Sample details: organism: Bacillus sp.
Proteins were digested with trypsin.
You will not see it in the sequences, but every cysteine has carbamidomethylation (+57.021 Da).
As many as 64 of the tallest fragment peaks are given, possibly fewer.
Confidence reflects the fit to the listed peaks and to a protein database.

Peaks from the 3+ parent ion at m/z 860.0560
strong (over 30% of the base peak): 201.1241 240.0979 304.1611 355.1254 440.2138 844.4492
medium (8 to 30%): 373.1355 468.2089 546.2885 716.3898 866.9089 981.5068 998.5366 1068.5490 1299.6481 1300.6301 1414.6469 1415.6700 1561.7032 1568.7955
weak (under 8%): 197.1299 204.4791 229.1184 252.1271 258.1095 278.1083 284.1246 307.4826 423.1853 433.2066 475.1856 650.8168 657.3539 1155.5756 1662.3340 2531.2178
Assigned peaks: 304.16 y2 +ER; 433.21 y3 +E; 546.29 y4 +L; 716.39 y6 +AV; 844.45 y7 +Q; 981.51 y8 +H; 1068.55 y9 +S; 1155.58 y10 +S; 1299.65 y12 +SG; 1414.65 y13 +D; 1561.70 y14 +F; 258.11 b2 +EQ; 373.14 b3 +D; 240.10 b2-H2O; 355.13 b3-H2O; 468.21 b4-H2O; 201.12 internal DI-CO; 229.12 internal DI; 475.19 internal DIMD
Rank 1: EQDIMDVWFDSGSSHQAVLEER
ID confidence: almost certain, 99%
PTMs: none
Formula: C110H164N30O40S
Mass error: +0.8 ppm
Matched intensity: 68%
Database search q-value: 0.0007
Order not shown by the fragments: E1-Q2, I4-W8, S11-G12, A17-V18, E21-R22